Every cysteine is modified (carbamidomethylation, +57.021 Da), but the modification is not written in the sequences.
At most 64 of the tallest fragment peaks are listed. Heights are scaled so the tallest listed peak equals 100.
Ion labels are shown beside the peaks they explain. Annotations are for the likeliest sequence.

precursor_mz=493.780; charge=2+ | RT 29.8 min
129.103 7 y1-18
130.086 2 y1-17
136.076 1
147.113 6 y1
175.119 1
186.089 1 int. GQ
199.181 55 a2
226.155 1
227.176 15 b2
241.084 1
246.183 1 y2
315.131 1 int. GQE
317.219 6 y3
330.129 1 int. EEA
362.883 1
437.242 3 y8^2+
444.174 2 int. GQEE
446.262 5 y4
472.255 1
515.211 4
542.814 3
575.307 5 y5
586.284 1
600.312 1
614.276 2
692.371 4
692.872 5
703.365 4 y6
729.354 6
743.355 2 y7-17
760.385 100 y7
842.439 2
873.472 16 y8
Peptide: IIGQEEAVK
Match probability: 0.99
Alternatives: none
PTMs: none; Intensity explained: 87%; Backbone bonds with an ion: 8 of 8; Precursor neutral mass: 985.545 Da

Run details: Digestion of the proteins employed trypsin. Acquisition details: instrument Q Exactive, fragmentation HCD.